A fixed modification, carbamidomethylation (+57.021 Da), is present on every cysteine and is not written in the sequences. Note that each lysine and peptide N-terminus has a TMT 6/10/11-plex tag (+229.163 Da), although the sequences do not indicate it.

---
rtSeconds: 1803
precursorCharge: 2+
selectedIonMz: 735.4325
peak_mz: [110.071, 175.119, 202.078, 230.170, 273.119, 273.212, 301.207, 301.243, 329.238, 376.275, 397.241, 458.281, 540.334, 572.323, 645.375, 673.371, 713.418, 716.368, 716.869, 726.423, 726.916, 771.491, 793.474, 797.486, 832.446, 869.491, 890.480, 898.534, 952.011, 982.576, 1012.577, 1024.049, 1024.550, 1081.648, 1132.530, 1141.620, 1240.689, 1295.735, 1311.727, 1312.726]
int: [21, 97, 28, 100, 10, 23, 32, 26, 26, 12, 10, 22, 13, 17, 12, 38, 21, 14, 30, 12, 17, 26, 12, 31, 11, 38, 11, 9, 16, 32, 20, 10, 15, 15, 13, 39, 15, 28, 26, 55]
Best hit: VENTPVLVVDR
Confidence: 99%
Mods: only the fixed ones | Formula: C62[13C]4H113N16[15N]O20 | Theoretical neutral mass: 1468.8452 Da | Matched intensity: 59% | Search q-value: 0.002 | Observed mass: 1468.850 Da
Peak identities: 175.119 [y1], 797.486 [y7], 898.534 [y8], 1012.577 [y9], 1141.620 [y10], 329.238 [b1], 458.281 [b2], 572.323 [b3], 673.371 [b4], 869.491 [b6], 982.576 [b7], 1081.648 [b8], 1295.735 [b10], 273.119 [y2-NH3], 301.243 [a1], 645.375 [a4], 726.423 [parent-H2O++], 726.916 [parent-NH3++], 230.170 [tag ion]

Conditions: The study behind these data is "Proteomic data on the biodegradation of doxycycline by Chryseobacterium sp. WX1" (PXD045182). Biological source: Chryseobacterium sp. P567. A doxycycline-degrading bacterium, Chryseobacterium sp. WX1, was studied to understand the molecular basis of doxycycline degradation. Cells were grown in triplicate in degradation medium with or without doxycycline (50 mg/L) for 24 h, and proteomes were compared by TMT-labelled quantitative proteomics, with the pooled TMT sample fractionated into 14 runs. Sample details: strain: WX1; material: cells; time: 24 h; medium: doxycycline degradation medium. The proteins had been digested by trypsin. Spectra were recorded on Orbitrap Exploris 480 using HCD fragmentation.